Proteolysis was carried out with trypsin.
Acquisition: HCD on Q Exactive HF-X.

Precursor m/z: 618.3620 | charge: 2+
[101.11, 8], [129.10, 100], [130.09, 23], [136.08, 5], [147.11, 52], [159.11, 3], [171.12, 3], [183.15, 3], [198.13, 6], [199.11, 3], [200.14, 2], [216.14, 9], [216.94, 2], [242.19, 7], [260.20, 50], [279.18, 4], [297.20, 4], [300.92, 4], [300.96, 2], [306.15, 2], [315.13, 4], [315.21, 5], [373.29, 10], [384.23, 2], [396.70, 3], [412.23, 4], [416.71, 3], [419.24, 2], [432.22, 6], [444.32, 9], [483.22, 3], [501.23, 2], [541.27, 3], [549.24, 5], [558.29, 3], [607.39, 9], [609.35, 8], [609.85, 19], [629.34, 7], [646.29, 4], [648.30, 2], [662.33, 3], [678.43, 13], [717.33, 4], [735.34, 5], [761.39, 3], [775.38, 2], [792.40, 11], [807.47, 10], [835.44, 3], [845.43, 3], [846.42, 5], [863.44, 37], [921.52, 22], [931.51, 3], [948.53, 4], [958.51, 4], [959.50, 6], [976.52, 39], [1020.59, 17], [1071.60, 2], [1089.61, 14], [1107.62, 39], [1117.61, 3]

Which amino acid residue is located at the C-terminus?
Lysine, symbol K.

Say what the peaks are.
y1 +K 147.11
y2 +L 260.20
y3 +I 373.29
y4 +A 444.32
y5 +Y 607.39
y6 +A 678.43
y7 +E 807.47
y8 +N 921.52
y9 +V 1020.59
y10 +S 1107.62
b2 +KS 216.14
b3 +V 315.21
b5 +NE 558.29
b6 +A 629.34
b7 +Y 792.40
b7++ 396.70
b8 +A 863.44
b8++ 432.22
b9 +I 976.52
b10 +L 1089.61
y1-H2O 129.10
y1-NH3 130.09
y2-H2O 242.19
b2-H2O 198.13
b2-NH3 199.11
b3-H2O 297.20
b4-NH3 412.23
b5-NH3 541.27
b8-H2O 845.43
b9-H2O 958.51
b9-NH3 959.50
b10-H2O 1071.60
a1 101.11
a8 835.44
a9 948.53
precursor-H2O++ 609.35
precursor-NH3++ 609.85
AYA internal 306.15
NEA internal 315.13
AYAI internal 419.24
imm(Y) 136.08

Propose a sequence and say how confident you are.
KSVNEAYAILK [0.99]

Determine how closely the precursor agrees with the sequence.
Taking 618.3533 as the calculated m/z, the error equals +14.0 ppm.